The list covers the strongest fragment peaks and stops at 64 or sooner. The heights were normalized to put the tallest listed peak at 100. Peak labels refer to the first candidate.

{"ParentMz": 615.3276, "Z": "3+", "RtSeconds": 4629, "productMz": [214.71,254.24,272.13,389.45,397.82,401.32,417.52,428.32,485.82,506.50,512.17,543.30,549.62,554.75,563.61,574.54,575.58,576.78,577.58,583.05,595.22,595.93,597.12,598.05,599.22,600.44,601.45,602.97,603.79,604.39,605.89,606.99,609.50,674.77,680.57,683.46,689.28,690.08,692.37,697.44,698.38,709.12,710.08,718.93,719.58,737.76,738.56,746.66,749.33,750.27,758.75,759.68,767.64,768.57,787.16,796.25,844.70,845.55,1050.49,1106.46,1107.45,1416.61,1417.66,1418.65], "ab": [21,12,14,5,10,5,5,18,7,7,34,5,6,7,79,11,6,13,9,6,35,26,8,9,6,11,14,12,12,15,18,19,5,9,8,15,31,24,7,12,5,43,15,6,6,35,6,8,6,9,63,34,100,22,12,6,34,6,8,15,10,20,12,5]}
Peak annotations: y2 = 272.13 | y3 = 428.32 | y3(2+) = 214.71 | y4 = 543.30 | y5 = 600.44 | y6 = 697.44 | y7(2+) = 397.82 | y11(2+) = 576.78 | y13(2+) = 683.46 | y14(2+) = 718.93 | y15(2+) = 767.64 | y15(3+) = 512.17 | y16(3+) = 554.75 | b7 = 692.37 | b11 = 1050.49 | b12(2+) = 574.54 | b15 = 1416.61 | b15(2+) = 709.12 | b16(2+) = 787.16 | y2-H2O = 254.24 | precursor-H2O(3+) = 609.50 | y6 13C = 698.38 | b15 13C = 1417.66
Best hit: (-17.03)-QAKPAGRPFGGPPGDRPR 99%
Mods: cyclisation to pyroglutamate on the N-terminus | Theoretical neutral mass: 1842.9601 Da | Precursor error: +0.4 ppm | Explained intensity: 38% | Cleavages seen: 11 of 17 | Measured neutral mass: 1842.961 Da

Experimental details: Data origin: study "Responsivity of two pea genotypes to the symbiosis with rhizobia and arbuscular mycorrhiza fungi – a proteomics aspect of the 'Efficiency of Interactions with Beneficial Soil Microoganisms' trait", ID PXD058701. The sample under study is from Lathyrus oleraceus. The sample: strain: k-8274 (cv. Vendevil, highly responsive); material: root; treatment: Rhizobium leguminosarum bv. viciae RCAM 1026 + arbuscular mycorrhizal fungi; time: 4 weeks growth; medium: non-sterile soil. Digestion: trypsin. Precursors were fragmented using CID; instrument: LTQ Orbitrap. Fragments were measured at unit resolution, so match them within 0.5 m/z.